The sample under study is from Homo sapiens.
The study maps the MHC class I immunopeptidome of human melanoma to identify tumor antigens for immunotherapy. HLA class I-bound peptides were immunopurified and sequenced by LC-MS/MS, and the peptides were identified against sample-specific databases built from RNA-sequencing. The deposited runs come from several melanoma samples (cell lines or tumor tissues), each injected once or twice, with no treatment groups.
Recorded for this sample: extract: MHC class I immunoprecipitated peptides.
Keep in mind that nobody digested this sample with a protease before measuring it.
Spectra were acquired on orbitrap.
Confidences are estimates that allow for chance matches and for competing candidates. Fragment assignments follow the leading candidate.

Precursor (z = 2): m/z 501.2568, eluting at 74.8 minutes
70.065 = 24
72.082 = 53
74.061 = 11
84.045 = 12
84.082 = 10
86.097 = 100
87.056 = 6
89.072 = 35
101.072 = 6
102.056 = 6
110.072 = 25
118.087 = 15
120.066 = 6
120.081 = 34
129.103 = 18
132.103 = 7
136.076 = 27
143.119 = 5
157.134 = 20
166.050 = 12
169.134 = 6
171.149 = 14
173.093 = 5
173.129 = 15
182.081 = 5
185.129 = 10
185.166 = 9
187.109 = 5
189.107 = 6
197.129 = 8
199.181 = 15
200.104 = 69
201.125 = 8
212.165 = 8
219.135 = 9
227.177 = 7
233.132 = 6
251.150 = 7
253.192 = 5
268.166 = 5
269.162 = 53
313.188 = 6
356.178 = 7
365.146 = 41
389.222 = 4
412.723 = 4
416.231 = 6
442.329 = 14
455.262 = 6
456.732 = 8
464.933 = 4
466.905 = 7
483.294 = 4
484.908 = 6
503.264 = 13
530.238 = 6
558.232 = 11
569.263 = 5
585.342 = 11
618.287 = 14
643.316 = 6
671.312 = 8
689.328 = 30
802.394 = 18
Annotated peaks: 84.045 Imm-Q-NH3 | 86.097 Imm-L/I | 101.072 Imm-Q | 110.072 Imm-H | 120.081 Imm-F | 132.103 y1 | 157.134 LA-CO internal | 185.129 LA internal | 200.104 b2 | 251.150 y2-H2O | 269.162 y2 | 313.188 b3 | 416.231 y3 | 456.732 y8-H2O^2 | 503.264 y4 | 569.263 b6-NH3 | 618.287 y5 | 671.312 y6-H2O | 689.328 y6
Suggested sequence: AQLADSFHL (prob. 99%)
PTMs: none | Monoisotopic mass: 1000.4978 Da | Error: +1.2 ppm | Explained intensity: 46% | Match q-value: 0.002 | From protein: Spectrin alpha chain, non-erythrocytic 1 (SPTAN1, Q13813) | Measured neutral mass: 1000.499 Da